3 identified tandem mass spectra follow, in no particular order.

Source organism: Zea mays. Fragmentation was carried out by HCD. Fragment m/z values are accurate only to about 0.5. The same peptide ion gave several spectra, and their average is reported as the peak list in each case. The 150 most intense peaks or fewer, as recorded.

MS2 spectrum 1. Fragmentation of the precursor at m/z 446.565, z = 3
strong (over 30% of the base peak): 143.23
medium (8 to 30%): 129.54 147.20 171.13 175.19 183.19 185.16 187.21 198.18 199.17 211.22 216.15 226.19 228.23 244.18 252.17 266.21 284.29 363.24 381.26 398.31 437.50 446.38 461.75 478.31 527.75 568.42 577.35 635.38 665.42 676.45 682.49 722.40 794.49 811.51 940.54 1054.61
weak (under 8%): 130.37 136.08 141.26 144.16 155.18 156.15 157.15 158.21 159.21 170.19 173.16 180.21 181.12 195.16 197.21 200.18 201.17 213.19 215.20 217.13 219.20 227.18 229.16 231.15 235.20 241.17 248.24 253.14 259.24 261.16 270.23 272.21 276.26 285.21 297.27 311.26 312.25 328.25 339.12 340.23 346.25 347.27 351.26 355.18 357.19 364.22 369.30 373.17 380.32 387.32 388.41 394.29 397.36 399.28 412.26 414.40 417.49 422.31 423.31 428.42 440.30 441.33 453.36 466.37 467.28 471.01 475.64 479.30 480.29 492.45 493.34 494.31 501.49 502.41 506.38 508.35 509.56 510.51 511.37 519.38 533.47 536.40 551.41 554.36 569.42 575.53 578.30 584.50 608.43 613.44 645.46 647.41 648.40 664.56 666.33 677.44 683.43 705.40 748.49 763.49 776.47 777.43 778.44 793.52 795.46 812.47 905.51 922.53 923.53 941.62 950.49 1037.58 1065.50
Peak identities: 143.23 [a2] | 171.13 [b2] | 682.49 [y6] | 568.42 [y5] | 228.23 [y6(3+)] | 665.42 [y6-NH3] | 284.29 [y2 or b3] | 811.51 [y7] | 398.31 [y3 or b4] | 940.54 [y8 or b9] | 147.20 [y1] | 794.49 [y7-NH3] | 266.21 [y2-H2O or b3-H2O] | 381.26 [b4-NH3 or y3-NH3] | 1054.61 [y9 or b10] | 527.75 [y9(2+) or b10(2+)] | 511.37 [y4] | 683.43 [y6 M+1] | 666.33 [y6-NH3 M+1] | 812.47 [y7 M+1] | 569.42 [y5 M+1] | 795.46 [y7-NH3 M+1]
Likeliest peptide: AVLNEENGLNHK [firm]
Calculated monoisotopic mass: 1336.6735 Da; Cleavages seen: 6 of 11

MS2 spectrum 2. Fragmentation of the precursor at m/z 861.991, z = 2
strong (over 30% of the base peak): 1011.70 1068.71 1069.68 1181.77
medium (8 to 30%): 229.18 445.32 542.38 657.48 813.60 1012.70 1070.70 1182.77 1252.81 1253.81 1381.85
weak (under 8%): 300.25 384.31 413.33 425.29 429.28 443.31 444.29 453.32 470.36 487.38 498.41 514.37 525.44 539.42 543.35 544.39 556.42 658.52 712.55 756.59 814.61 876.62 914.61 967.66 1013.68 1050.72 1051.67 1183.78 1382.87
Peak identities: 1068.71 [y11] | 1011.70 [y10] | 1069.68 [y11 M+1] | 1181.77 [y12] | 1012.70 [y10 M+1] | 1182.77 [y12 M+1] | 229.18 [b2] | 1252.81 [y13] | 542.38 [b5] | 445.32 [y4] | 1253.81 [y13 M+1] | 657.48 [y6] | 1381.85 [y14] | 813.60 [y8] | 453.32 [b4-H2O] | 544.39 [y5] | 443.31 [a4] | 1382.87 [y14 M+1] | 514.37 [a5] | 543.35 [b5 M+1] | 1051.67 [y11-NH3] | 756.59 [y7] | 814.61 [y8 M+1] | 658.52 [y6 M+1] | 1050.72 [y11-H2O] | 914.61 [y9] | 712.55 [b7] | 967.66 [b10]
Likeliest peptide: EVIEALGPTGVLVNVGR [firm]
Calculated monoisotopic mass: 1721.9676 Da; Cleavages seen: 12 of 16

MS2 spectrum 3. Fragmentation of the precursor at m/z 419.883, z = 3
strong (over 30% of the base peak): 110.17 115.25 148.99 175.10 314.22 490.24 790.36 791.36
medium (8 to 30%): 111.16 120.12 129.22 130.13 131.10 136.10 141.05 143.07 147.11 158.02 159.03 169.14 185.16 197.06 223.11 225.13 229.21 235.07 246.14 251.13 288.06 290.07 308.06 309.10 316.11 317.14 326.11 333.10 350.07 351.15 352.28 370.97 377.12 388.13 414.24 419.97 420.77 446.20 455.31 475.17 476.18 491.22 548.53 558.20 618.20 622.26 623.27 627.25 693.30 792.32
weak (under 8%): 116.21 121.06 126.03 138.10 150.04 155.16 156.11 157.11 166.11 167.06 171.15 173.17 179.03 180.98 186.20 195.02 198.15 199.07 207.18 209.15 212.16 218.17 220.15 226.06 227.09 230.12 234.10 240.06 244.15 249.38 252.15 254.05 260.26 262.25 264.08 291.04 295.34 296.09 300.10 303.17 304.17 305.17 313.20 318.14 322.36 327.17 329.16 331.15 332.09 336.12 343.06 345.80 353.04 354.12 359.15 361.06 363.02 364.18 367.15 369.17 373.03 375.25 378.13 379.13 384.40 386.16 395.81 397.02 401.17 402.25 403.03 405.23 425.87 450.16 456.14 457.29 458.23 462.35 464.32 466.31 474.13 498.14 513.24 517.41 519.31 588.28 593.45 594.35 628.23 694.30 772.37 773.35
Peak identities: 790.36 [y8] | 791.36 [y8 M+1] | 110.17 [immonium H] | 175.10 [y1] | 143.07 [b2] | 475.17 [y5] | 622.26 [y6] | 120.12 [immonium F] | 246.14 [y2] | 693.30 [y7] | 388.13 [y4] | 317.14 [y3] | 158.02 [y1-NH3] | 618.20 [b7-H2O] | 558.20 [y11(2+)] | 476.18 [y5 M+1] | 623.27 [y6 M+1] | 694.30 [y7 M+1] | 331.15 [b4] | 244.15 [b3]
Likeliest peptide: AATSHPAFSAAAR [firm]
Calculated monoisotopic mass: 1256.6262 Da; Cleavages seen: 11 of 12